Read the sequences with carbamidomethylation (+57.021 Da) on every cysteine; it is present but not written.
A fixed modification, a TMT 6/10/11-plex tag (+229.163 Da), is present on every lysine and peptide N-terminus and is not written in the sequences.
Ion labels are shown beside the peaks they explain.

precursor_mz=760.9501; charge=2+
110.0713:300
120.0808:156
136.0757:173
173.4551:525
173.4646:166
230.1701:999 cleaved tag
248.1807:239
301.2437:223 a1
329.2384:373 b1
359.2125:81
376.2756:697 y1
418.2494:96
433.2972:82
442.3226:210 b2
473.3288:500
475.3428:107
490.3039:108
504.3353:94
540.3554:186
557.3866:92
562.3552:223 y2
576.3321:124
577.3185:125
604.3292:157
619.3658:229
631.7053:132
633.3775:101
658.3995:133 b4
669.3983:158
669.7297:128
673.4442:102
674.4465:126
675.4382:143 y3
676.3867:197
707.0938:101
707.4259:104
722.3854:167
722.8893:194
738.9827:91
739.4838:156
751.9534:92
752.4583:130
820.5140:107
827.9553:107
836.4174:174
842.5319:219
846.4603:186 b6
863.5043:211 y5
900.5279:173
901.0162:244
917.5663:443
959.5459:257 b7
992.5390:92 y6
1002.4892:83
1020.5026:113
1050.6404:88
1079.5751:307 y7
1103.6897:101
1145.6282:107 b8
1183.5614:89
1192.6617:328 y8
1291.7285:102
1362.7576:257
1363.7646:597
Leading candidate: VISEGMLWK
ID confidence: 0.99
Precursor mass error: +1.2 ppm; Matched intensity: 35%; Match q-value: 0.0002; Protein: F-box/WD repeat-containing protein 11 (FBXW11, Q9UKB1); Taxon: Homo sapiens; Residues whose order the peaks leave open: G5-M6

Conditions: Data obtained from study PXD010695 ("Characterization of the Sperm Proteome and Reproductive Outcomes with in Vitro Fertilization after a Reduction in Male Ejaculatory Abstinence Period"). The biological material was derived from Homo sapiens. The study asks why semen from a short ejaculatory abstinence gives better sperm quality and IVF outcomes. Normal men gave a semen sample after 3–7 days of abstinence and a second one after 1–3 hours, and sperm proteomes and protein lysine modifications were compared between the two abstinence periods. The sample: material: sperm from semen; clinical group: normal. Proteins were cut into peptides with trypsin. The measurements used Orbitrap Fusion as the mass spectrometer and HCD for fragmentation.